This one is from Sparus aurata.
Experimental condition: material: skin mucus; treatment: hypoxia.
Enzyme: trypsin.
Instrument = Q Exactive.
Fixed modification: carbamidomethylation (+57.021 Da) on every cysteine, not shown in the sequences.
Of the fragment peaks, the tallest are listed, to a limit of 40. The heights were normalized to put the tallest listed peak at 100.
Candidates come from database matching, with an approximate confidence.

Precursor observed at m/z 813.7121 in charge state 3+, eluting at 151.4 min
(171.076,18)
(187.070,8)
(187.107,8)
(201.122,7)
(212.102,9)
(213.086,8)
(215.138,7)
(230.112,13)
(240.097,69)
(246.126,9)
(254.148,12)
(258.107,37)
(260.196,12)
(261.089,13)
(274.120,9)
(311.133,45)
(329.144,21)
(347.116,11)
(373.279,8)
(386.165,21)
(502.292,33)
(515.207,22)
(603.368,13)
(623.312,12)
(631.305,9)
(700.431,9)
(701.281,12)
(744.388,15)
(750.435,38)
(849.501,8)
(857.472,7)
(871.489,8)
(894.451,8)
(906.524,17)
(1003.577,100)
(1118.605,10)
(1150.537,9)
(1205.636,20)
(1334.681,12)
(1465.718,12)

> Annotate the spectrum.
ion	m/z
y2 +IK	260.196
y3 +L	373.279
y5 +TE	603.368
y6 +F	750.435
y7 +V	849.501
y8 +G	906.524
y9 +P	1003.577
y9 2+	502.292
y10 +D	1118.605
y11 +S	1205.636
y12 +E	1334.681
y13 +M	1465.718
b2 +[Acetyl]-AG	171.076
b3 +S	258.107
b4 +A	329.144
b5 +G	386.165
b6 +E	515.207
b7 +W	701.281
b3-H2O	240.097
b4-H2O	311.133
a3	230.112
int. GE	187.070
int. DP	213.086
int. CL-CO	246.126
int. PGV	254.148
int. ME	261.089
int. CL	274.120
int. WC	347.116
int. PGVFTE	631.305

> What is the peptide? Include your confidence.
[Acetyl]-AGSAGEWCLMESDPGVFTELIK (confidence 0.99)

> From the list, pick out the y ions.
y2, y3, y5, y6, y7, y8, y9, y10, y11, y12 and y13.

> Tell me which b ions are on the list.
b2, b3, b4, b5, b6 and b7.

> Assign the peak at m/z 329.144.
You are looking at b4 at m/z 329.144, which corresponds to the first 4 residues (AGSA), charge 1+.

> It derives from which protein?
Ubiquitin carboxyl-terminal hydrolase (UCHL5, A0A671VQX5), residues 2 to 23.